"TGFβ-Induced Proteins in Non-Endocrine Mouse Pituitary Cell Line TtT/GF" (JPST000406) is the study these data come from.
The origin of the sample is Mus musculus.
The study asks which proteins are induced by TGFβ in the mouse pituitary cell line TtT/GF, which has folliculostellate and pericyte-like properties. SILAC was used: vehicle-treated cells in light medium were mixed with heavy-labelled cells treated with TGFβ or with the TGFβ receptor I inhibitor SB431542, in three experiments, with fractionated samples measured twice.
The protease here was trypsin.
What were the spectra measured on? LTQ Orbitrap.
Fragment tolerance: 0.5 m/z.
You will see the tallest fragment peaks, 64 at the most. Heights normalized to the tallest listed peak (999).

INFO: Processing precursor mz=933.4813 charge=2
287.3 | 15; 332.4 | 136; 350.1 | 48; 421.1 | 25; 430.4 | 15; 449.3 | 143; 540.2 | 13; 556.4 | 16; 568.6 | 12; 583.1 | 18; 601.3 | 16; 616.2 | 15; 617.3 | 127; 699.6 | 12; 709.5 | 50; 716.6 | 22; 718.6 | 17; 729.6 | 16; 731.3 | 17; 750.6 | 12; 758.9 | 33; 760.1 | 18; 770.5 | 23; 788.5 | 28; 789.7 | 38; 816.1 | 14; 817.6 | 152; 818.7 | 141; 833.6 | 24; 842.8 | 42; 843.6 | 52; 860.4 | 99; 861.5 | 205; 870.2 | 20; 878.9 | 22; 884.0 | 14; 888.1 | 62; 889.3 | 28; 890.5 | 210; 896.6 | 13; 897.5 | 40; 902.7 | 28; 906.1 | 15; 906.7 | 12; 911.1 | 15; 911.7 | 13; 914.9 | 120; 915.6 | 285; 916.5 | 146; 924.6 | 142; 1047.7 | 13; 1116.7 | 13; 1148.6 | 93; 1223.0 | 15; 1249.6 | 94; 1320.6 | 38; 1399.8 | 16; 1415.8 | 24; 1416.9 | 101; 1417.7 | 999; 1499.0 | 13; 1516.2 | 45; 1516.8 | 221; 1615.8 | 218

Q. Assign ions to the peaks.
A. [(617.3, "y5+"), (833.6, "y7+"), (1148.6, "y10+"), (1320.6, "y12+"), (1417.7, "y13+"), (709.5, "y13++"), (1516.8, "y14+"), (758.9, "y14++"), (1615.8, "y15+"), (350.1, "b3+"), (449.3, "b4+"), (1249.6, "b12+"), (843.6, "b16++"), (332.4, "b3-H2O+"), (1116.7, "b11-H2O+"), (924.6, "p-H2O++")]

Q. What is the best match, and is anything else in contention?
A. HLVVPGDTITTDTGFMR[Label:13C(6)] (99%)

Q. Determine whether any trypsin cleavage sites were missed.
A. No missed sites.

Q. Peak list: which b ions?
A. b3, b4, b12 and b16.

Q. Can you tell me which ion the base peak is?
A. For m/z 1417.7, the assignment is y13+: the last 13 residues (PGDTITTDTGFMR), charge 1+.

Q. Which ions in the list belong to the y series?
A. y5, y7, y10, y12, y13, y14 and y15.